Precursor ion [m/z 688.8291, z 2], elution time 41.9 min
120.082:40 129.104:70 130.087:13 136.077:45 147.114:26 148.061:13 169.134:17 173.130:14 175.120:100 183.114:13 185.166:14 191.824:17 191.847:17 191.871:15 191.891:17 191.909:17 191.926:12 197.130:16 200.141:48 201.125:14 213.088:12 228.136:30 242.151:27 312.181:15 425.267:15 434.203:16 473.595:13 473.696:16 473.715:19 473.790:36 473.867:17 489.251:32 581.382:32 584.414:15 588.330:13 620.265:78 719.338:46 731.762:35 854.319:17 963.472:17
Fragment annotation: no assignments
Shortlist: not identified
Observed mass: 1375.644 Da

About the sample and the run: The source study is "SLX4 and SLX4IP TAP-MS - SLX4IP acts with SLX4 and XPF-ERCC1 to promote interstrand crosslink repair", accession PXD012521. Organism of origin: Homo sapiens. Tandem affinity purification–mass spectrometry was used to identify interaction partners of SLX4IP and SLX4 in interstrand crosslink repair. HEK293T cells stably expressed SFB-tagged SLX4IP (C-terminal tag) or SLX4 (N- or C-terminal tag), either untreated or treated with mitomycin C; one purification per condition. Experimental condition: strain: HEK293T; material: cells; treatment: mitomycin C; dose: 100 ng/ml; time: 24 h; extract: tandem affinity purification (streptavidin and S-protein beads). Proteins were cut into peptides with trypsin. Spectra were recorded on Q Exactive using HCD fragmentation.